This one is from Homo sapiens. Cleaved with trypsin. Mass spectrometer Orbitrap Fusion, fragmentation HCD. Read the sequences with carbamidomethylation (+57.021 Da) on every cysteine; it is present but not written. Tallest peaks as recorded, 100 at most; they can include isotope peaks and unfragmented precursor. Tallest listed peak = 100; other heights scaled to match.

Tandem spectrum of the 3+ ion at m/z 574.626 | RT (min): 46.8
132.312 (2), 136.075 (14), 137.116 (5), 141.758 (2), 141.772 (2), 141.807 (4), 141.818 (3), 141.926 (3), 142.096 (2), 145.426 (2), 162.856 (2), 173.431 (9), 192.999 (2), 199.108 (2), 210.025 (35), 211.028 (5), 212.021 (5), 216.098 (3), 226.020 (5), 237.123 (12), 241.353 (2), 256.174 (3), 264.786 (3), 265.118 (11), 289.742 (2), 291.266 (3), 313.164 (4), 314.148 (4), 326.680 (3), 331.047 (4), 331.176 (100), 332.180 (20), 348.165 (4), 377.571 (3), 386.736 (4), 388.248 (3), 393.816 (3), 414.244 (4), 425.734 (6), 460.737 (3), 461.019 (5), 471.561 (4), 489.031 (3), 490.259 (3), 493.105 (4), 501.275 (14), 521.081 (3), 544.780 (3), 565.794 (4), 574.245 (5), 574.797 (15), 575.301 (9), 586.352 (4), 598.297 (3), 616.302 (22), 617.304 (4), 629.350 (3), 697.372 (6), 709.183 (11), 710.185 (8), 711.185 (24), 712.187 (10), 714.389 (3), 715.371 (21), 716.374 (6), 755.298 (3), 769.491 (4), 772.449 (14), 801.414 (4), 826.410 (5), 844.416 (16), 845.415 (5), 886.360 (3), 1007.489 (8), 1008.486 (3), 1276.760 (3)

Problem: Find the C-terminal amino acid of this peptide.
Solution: Lysine, i.e. K.

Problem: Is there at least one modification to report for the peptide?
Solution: Yes. To report: a heavy SILAC label on K1, a heavy SILAC label on K2 and a heavy SILAC label on K15.

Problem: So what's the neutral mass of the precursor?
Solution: 1720.856 Da, the result of (m/z minus 1.00728) times 3.

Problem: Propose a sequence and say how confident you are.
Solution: K[Label:13C(6)15N(2)]K[Label:13C(6)15N(2)]DPETYEVDSGTTK[Label:13C(6)15N(2)]
Chance of being right: 99%

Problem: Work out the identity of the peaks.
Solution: 136.075: Y immonium, 137.116: b2^2+, 199.108: y4-NH3^2+, 256.174: y2, 388.248: b3, 414.244: y4, 501.275: y5, 544.780: b9-H2O^2+, 598.297: y6-H2O, 616.302: y6, 617.304: y6 iso1, 697.372: b6-H2O, 715.371: y7, 716.374: y7 iso1, 826.410: y8-H2O, 844.416: y8, 845.415: y8 iso1, 1007.489: b8, 1008.486: b8 iso1

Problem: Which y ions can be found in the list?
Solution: y2, y4, y5, y6, y7 and y8.

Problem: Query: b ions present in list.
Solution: b2, b3 and b8.

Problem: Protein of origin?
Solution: DNA-directed RNA polymerase I subunit RPA43 (POLR1F, Q3B726), residues 232 to 246.

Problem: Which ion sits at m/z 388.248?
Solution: Ion b3 is the peak at m/z 388.248: the first 3 residues (KKD), charge 1+.